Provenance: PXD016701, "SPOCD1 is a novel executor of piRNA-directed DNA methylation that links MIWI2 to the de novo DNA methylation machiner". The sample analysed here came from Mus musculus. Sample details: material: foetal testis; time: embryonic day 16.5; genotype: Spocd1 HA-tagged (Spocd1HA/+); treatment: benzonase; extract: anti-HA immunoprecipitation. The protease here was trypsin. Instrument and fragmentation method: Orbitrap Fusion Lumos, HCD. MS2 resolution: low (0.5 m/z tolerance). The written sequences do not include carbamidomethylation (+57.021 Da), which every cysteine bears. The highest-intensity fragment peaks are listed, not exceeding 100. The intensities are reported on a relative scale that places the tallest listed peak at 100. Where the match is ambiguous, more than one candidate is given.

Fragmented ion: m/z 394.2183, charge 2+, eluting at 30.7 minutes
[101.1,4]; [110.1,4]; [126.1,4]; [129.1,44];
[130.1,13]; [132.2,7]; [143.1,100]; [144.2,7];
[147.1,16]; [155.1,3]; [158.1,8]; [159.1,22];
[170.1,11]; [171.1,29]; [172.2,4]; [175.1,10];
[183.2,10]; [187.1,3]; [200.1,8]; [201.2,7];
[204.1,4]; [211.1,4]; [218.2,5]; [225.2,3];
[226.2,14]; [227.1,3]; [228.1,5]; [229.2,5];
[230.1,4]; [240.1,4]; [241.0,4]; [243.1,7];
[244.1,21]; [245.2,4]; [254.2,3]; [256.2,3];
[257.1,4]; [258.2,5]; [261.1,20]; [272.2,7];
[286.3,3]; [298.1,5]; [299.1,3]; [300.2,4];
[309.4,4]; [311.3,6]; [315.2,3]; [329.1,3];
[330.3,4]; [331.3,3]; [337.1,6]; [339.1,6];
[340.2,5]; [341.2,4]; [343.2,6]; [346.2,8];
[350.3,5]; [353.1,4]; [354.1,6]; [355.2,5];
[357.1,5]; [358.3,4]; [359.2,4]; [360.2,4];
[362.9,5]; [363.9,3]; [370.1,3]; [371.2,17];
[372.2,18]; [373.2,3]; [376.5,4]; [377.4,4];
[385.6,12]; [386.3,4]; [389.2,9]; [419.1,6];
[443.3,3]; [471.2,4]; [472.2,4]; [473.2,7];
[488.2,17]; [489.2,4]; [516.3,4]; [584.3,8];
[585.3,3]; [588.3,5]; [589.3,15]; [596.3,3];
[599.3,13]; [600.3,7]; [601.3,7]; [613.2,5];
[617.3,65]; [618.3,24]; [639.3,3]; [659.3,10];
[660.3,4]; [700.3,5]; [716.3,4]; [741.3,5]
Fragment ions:
147.1 → y1
261.1 → y2
389.2 → y3
488.2 → y4
617.3 → y5
716.3 → y6
171.1 → b2
129.1 → y1-H2O
243.1 → y2-H2O
244.1 → y2-NH3
372.2 → y3-NH3
599.3 → y5-H2O
143.1 → a2
272.2 → a3
371.2 → y3-H2O or a4
373.2 → y3-NH3 isotope
489.2 → y4 isotope
618.3 → y5 isotope
Proposed sequence: AVEVQNK - 99%
Share of listed intensity explained: 48%
Bond coverage: 6 of 6
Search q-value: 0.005
Protein match: DNA (cytosine-5)-methyltransferase 3A (Dnmt3a, O88508)
Observed mass: 786.422 Da
Order not shown by the fragments: none